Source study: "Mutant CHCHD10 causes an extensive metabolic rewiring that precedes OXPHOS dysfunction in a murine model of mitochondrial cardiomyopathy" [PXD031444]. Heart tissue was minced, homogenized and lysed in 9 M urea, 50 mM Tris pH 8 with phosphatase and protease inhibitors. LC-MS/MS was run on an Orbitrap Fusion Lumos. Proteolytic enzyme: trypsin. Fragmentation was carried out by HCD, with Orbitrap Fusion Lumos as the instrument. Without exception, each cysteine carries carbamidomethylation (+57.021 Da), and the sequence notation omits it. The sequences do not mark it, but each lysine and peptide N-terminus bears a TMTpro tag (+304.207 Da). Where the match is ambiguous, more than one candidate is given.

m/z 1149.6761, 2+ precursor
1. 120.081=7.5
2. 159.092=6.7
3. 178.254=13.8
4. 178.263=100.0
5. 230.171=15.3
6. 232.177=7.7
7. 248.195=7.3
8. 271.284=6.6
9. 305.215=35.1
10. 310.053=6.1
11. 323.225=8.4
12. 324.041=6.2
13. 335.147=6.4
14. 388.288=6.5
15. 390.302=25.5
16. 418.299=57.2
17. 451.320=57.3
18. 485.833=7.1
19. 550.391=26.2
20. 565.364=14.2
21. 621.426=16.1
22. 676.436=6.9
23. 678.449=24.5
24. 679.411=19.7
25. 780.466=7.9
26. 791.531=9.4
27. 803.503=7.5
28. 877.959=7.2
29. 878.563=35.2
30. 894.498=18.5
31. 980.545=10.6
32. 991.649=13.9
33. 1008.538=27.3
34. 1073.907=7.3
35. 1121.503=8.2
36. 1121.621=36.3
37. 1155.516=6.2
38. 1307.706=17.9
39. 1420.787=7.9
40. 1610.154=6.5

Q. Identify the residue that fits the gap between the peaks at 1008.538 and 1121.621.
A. A gap of 113.083 fits leucine or isoleucine (L/I), residue mass 113.084.

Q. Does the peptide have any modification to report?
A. No, there is none to report.

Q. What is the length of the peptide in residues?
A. It contains 15 residues.

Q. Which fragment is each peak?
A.
mz,ion
451.320,y1
418.299,b1
1121.621,b7
878.563,y6
305.215,whole tag
1008.538,b6
550.391,y2
390.302,a1
678.449,y4
679.411,b3
894.498,b5
1307.706,b8
621.426,y3
565.364,b2
991.649,y7
980.545,a6
791.531,y5
1420.787,b9
780.466,b4
120.081,imm F
159.092,imm W

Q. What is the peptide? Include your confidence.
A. IFNTNNLWISLGAVK
Conf.: near certain